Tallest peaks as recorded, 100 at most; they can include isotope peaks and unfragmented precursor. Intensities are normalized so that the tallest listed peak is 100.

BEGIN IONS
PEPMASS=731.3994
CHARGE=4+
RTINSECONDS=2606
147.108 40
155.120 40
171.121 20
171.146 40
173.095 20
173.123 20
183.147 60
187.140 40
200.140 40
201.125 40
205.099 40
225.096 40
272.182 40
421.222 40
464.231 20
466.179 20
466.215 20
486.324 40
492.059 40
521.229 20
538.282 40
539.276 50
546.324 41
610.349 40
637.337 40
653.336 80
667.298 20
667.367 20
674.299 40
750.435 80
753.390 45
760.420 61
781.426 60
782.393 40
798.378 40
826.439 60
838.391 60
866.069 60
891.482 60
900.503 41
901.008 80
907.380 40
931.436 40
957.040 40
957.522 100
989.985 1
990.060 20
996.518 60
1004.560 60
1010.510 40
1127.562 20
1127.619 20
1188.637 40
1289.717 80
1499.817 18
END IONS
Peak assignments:
760.420 y6
891.482 y7 +M
1004.560 y8 +L
1289.717 y11 +TAL
750.435 y13(2+) +PL
900.503 y16(2+) +SVN
957.040 y17(2+) +I
225.096 b2 +HS
653.336 b6
838.391 b8 +QG
1010.510 b10 +AT
421.222 b4-H2O
901.008 y16(2+)+i
Candidate: HSLTVDQGATISVNPLTALLMLTHYVK
Confidence: 0.90
Modifications: none
Chemical formula: C131H216N34O39S
Monoisotopic mass: 2921.5685 Da
Precursor mass error: +0.0 ppm
Backbone bonds with an ion: 10 of 26
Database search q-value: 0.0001
Neutral mass: 2921.568 Da
Stretches of unproven order: H1-S2, L3-D6, Q7-G8, A9-T10, S12-N14, P15-L16, T17-L19, L22-K27

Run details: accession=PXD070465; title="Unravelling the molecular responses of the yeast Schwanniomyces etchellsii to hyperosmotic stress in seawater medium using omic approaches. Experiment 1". Recorded for this sample: organism: Schwanniomyces etchellsii; strain: CECT 11406; material: yeast cells. Cleaved with trypsin. Spectra from TripleTOF 6600+.